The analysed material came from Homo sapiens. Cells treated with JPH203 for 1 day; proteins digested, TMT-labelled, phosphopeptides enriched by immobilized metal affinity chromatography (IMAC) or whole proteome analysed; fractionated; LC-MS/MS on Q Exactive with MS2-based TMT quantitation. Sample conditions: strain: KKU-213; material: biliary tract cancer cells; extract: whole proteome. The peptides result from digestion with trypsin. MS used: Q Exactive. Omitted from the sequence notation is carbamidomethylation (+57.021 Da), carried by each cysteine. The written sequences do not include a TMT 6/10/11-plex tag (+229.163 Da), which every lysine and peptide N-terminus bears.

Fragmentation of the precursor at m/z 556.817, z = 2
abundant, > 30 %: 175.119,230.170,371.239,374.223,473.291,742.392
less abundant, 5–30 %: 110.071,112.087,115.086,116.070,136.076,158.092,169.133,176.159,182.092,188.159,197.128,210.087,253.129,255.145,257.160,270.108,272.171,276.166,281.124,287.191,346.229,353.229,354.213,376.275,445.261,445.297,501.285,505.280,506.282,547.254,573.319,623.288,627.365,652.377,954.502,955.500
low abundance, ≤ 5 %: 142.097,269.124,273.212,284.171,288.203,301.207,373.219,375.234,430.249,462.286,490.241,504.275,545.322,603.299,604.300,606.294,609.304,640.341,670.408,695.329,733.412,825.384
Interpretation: GSVPGDPVR
Conf.: 99%
Mods: only the fixed ones; Formula: C45[13C]4H82N13[15N]O15; Matched intensity: 62%; Bonds covered: 6 of 8; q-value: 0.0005; Protein match: Ubiquitin-conjugating enzyme E2 Q1 (UBE2Q1, Q7Z7E8); Protein positions: 95-103; Protein's organism: Homo sapiens; Neutral mass: 1111.619 Da; Order not fixed by the main ion series: P4-G5, P7-V8
Peak identities: 175.12 y1+, 371.24 y3+, 640.34 y6+, 287.19 b1+, 374.22 b2+, 473.29 b3+, 627.37 b5+, 742.39 b6+, 158.09 y1-NH3+, 257.16 y2-NH3+, 353.23 y3-H2O+, 354.21 y3-NH3+, 346.23 a2+, 445.30 a3+, 169.13 int(VP-CO), 197.13 int(VP), 270.11 int(PGD), 112.09 immonium R-NH3, 230.17 tag ion